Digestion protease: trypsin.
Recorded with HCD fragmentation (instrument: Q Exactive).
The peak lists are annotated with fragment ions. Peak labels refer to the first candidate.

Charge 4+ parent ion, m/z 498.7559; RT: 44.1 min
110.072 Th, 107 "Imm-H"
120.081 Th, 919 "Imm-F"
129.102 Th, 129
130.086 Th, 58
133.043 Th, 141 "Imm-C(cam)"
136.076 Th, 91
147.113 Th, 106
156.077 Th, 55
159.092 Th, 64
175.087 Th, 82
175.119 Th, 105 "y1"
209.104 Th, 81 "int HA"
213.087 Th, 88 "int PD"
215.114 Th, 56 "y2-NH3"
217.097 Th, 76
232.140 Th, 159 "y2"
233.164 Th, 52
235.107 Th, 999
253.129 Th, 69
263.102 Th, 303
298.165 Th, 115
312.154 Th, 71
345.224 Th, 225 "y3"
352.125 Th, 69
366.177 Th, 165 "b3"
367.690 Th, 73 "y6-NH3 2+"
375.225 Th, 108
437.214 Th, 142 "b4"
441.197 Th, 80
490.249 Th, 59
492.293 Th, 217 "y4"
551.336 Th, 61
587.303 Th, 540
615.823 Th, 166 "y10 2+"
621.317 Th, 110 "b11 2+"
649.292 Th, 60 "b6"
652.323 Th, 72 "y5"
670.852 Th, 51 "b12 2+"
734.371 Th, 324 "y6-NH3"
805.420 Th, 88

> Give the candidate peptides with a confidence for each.
IDHAPDLPRPEVC[Carbamidomethyl]FIGR [very likely, 90%]

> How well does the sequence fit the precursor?
Theoretical m/z = 498.7585, thus error = -5.1 ppm.

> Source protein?
GTP-binding protein 8 (GTPBP8, Q8N3Z3), residues 102 to 118.

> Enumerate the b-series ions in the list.
b3, b4, b6, b11 and b12.

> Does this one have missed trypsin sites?
The peptide contains none.